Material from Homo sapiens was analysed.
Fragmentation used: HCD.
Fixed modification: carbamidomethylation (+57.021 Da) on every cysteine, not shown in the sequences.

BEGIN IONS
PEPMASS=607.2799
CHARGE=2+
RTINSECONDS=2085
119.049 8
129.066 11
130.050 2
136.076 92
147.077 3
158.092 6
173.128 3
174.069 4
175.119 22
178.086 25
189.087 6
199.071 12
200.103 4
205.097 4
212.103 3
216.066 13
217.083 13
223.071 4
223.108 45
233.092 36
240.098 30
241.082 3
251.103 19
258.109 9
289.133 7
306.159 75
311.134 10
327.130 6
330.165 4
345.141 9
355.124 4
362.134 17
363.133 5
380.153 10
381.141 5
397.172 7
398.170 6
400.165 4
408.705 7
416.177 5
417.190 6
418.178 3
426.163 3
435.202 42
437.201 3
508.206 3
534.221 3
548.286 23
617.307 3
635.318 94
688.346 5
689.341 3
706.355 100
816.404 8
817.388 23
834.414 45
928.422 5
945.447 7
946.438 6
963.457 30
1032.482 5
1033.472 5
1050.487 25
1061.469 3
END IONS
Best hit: YSEQASIEMR, 50%; alternatively YSEQASLEMR, 50%
Precursor neutral mass: 1212.545 Da
Fragment assignments (best match):
- y6, 706.355
- y5, 635.318
- Imm-Y, 136.076
- y2, 306.159
- a2, 223.108
- y7, 834.414
- y3, 435.202
- b2-H2O, 233.092
- int(EQ-H2O), 240.098
- y8, 963.457
- y9, 1050.487
- y7-NH3, 817.388
- y4, 548.286
- y1, 175.119
- b2, 251.103
- b3-H2O, 362.134
- int(SE), 217.083
- int(SE-H2O), 199.071
- int(SEQ), 345.141
- int(EQ), 258.109
- y7-H2O, 816.404
- y7-H2O++, 408.705
- y2-NH3, 289.133
- y8-H2O, 945.447
- int(SE-CO), 189.087
- y3-H2O, 417.190
- y8-NH3, 946.438
- int(SEQ-H2O), 327.130
- y1-NH3, 158.092
- y6-H2O, 688.346
- y9-H2O, 1032.482
- int(SEQA), 416.177
- int(QA), 200.103
- int(SIE), 330.165
- b4, 508.206
- y5-H2O, 617.307
- y3-NH3, 418.178